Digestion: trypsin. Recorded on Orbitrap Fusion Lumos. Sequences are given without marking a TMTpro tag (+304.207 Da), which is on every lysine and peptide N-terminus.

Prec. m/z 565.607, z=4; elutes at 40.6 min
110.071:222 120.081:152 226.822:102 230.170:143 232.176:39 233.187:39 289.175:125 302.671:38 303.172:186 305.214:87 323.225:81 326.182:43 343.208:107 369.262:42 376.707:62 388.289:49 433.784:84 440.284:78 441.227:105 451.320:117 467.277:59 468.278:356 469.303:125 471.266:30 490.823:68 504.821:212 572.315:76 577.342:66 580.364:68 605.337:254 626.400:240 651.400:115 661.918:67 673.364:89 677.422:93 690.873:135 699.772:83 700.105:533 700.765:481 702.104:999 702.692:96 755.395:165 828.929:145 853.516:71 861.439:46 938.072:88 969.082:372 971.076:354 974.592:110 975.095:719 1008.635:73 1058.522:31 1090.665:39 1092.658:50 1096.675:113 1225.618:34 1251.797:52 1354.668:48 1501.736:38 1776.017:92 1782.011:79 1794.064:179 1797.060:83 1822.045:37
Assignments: tag ion (305.21), b1++ (369.26), b2++ (433.78), y1 (451.32), b3++ (469.30), b4++ (504.82), y2 (580.36), y6++ (626.40), y3 (651.40), y7++ (661.92), b4 (1008.64), y6 (1251.80)
Plausible peptides:
  KEAAPAKAEK - fairly confident
Monoisotopic mass: 2258.4104 Da; Share of listed intensity explained: 14%; Observed mass: 2258.399 Da; Order taken from the database: P5-K7